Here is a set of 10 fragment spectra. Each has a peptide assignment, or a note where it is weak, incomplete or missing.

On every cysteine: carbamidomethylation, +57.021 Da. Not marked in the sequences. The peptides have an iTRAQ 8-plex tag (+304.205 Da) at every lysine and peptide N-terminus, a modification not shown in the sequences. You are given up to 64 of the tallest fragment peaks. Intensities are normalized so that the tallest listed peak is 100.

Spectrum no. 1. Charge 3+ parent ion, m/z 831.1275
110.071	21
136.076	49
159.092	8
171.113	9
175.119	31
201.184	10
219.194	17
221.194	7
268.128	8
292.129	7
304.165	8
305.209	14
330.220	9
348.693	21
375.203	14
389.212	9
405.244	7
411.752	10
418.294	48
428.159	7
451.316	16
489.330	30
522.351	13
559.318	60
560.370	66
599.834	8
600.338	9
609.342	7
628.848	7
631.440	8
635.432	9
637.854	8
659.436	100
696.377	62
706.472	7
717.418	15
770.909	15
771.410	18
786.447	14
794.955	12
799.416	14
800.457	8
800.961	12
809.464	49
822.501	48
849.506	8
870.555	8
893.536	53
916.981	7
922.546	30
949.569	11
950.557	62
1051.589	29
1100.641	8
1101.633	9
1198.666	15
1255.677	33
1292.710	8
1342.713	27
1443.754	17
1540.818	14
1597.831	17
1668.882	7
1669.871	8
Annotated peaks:
mz,ion
110.071,H immonium
136.076,Y immonium
171.113,internal AV
175.119,y1
292.129,internal YAG
348.693,y6^2+
389.212,y3
418.294,b1
489.330,b2
559.318,y5
560.370,b3
599.834,y10^2+
600.338,y10^2+ M+1
631.440,a4
659.436,b4
696.377,y6
770.909,y14^2+
771.410,y14^2+ M+1
799.416,y15^2+
809.464,y7
822.501,b5
893.536,b6
922.546,y8
950.557,b7
1051.589,y9
1198.666,y10
1255.677,y11
1292.710,b11
1342.713,y12
1443.754,y13
1540.818,y14
1597.831,y15
1668.882,y16
1669.871,y16 M+1
Candidate: LAAVYAGPTSGFEIIHGLVDR isolated at M+1
Posterior probability: 90%
Mods: only the fixed ones

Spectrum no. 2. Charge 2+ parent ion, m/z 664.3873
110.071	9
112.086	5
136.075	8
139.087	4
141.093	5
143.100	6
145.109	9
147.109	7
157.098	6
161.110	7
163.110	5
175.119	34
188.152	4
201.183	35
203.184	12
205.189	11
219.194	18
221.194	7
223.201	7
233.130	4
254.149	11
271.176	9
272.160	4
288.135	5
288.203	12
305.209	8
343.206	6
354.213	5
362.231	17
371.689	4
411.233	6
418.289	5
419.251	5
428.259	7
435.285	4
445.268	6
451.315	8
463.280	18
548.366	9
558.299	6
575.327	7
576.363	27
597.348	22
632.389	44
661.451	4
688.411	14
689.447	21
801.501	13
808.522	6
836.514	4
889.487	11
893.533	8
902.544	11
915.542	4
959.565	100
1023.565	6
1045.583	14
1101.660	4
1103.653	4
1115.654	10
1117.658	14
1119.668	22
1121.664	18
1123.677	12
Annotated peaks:
mz,ion
112.086,R-17 immonium
175.119,y1
271.176,y2-17
288.203,y2
305.209,cleaved tag
362.231,b1
428.259,y4-64
435.285,a2
445.268,b2-18
463.280,b2
548.366,a3
575.327,y5-64
576.363,b3
632.389,parent-64^2+
661.451,a4
688.411,y6-64
689.447,b4
808.522,a5
836.514,b5
893.533,b6
902.544,y8-64
Candidate: GTILFGM[Oxidation]LR
Posterior probability: 98%
Mods: oxidation on M7; Error: -2.7 ppm; Source protein: Uncharacterized protein (PTTT1_LOCUS8178, A0A8J9X3R9); Organism: Phaeodactylum tricornutum

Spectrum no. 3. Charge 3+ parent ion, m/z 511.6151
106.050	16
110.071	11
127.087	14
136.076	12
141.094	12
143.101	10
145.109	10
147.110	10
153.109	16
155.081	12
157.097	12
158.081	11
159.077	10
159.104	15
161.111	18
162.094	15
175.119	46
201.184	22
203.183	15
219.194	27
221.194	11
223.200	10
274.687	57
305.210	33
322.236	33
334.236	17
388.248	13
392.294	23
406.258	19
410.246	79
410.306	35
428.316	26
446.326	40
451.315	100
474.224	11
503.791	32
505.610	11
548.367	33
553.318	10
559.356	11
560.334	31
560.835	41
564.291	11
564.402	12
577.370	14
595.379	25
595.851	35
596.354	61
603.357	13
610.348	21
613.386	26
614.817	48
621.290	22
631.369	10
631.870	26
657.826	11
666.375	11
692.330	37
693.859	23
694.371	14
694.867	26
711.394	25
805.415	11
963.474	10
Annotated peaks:
mz,ion
175.119,y1
305.210,cleaved tag
406.258,b1
474.224,y3-17
505.610,parent-18^3+
564.291,y9^2+
610.348,b3
621.290,y4-17
692.330,y5-17
711.394,b4
805.415,y6-17
963.474,y8-17
Candidate: TFGTLAFCRR
Posterior probability: 90%
Mods: only the fixed ones; Error: -0.1 ppm; Source protein: Methionine aminopeptidase (PTTT1_LOCUS1170, A0A8J9T464); Organism: Phaeodactylum tricornutum

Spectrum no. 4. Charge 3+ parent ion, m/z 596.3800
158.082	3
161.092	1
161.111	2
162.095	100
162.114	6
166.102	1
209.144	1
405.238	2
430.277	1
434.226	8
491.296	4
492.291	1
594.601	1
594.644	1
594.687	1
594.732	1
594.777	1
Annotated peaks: none made
Candidate: none found

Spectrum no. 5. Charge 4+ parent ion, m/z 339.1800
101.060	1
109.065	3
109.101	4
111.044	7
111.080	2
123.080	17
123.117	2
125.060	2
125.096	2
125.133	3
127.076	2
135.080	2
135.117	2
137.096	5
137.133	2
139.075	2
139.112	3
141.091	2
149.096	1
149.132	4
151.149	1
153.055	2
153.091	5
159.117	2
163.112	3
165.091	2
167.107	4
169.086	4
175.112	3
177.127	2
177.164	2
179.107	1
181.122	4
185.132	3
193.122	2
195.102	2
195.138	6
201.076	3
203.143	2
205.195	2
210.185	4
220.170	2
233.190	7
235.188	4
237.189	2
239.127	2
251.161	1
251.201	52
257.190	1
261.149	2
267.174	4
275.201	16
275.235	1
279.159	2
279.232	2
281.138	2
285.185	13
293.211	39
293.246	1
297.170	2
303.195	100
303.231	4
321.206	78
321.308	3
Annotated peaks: none made
Candidate: no peptide assigned

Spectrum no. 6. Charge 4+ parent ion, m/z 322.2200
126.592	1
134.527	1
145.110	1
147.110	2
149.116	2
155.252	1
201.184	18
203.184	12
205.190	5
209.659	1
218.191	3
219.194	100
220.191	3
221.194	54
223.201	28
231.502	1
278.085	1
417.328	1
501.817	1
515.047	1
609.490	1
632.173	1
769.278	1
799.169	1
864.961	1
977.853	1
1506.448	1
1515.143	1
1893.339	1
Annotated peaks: none made
Candidate: unassigned

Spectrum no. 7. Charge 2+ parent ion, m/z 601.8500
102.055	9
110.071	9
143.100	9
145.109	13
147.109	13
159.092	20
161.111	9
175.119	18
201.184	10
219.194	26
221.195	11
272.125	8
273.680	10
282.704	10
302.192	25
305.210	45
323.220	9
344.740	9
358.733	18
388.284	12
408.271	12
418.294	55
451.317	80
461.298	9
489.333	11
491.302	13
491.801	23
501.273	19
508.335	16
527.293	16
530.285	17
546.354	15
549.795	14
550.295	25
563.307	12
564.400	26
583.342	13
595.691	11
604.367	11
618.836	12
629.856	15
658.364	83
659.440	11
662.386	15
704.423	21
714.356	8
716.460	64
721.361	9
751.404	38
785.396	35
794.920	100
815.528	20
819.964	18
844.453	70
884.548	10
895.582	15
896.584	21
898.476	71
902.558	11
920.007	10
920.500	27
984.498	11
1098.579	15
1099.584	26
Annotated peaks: none made
Candidate: no confident match

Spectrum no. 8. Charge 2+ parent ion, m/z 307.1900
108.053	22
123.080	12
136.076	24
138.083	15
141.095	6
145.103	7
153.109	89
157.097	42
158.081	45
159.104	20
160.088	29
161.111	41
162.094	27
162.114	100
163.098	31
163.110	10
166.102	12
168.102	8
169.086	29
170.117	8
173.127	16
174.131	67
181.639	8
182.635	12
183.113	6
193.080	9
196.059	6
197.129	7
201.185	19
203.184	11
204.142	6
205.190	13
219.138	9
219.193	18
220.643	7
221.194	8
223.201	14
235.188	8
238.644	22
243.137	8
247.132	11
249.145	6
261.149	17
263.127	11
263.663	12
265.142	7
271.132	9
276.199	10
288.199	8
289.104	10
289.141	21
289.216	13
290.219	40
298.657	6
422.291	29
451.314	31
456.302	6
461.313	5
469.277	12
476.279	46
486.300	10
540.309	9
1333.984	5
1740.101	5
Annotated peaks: none made
Candidate: unknown

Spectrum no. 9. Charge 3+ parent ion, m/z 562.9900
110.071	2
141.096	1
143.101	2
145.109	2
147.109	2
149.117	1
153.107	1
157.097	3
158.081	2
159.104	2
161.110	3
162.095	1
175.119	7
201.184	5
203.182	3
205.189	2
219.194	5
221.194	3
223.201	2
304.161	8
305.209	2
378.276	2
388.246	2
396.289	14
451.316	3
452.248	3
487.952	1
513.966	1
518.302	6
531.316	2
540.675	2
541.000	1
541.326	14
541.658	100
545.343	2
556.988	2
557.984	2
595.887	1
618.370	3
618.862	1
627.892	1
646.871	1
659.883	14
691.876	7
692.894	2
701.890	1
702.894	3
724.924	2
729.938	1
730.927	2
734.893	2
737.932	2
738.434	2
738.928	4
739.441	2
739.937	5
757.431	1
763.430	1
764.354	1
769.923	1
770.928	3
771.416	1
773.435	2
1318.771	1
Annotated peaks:
mz,ion
175.119,y1
304.161,y2
452.248,b1
518.302,y6^2+
541.658,parent-64^3+
556.988,parent-18^3+
618.370,y8^2+
627.892,b6^2+
Candidate: M[Oxidation]LSGLKEER
Posterior probability: 50%

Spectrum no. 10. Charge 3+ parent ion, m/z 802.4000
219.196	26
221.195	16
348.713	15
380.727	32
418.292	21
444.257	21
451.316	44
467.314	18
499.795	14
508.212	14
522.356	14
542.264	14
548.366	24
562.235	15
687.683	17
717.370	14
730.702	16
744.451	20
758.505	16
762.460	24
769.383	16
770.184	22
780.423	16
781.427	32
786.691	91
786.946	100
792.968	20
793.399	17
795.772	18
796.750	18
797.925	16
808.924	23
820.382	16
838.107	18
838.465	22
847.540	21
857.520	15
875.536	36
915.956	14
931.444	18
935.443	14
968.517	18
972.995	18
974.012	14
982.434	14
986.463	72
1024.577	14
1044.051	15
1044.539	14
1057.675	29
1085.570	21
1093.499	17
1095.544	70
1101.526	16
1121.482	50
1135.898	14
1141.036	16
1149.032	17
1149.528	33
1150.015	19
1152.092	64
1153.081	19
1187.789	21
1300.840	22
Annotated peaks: none made
Candidate: no peptide assigned

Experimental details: The analysed material came from Phaeodactylum tricornutum. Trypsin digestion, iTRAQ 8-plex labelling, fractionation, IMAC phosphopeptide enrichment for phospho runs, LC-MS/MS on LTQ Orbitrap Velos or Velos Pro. The digest was prepared with trypsin. Instrument used: LTQ Orbitrap Velos.